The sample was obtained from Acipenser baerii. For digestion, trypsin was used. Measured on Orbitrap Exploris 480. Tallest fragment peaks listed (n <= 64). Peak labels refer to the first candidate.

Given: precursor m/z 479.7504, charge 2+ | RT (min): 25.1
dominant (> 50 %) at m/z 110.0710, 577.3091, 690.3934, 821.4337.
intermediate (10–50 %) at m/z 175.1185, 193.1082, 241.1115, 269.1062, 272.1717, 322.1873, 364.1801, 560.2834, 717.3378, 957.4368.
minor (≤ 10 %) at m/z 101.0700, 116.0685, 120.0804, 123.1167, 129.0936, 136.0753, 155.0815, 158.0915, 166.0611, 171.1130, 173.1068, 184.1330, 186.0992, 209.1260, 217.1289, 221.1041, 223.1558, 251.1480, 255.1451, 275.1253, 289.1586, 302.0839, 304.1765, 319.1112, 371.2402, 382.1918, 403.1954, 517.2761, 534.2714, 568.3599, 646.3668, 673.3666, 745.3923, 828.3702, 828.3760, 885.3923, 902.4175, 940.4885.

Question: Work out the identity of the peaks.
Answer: 175.1185: y1, 322.1873: y2, 577.3091: y5, 289.1586: y5^2, 690.3934: y6, 821.4337: y7, 269.1062: b2, 382.1918: b3, 158.0915: y1-NH3, 304.1765: y2-H2O, 560.2834: y5-NH3, 673.3666: y6-NH3, 364.1801: b3-H2O, 241.1115: a2, 403.1954: internal PTGF, 110.0710: H immonium, 120.0804: F immonium

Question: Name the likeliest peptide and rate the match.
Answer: HMLPTGFR, 99%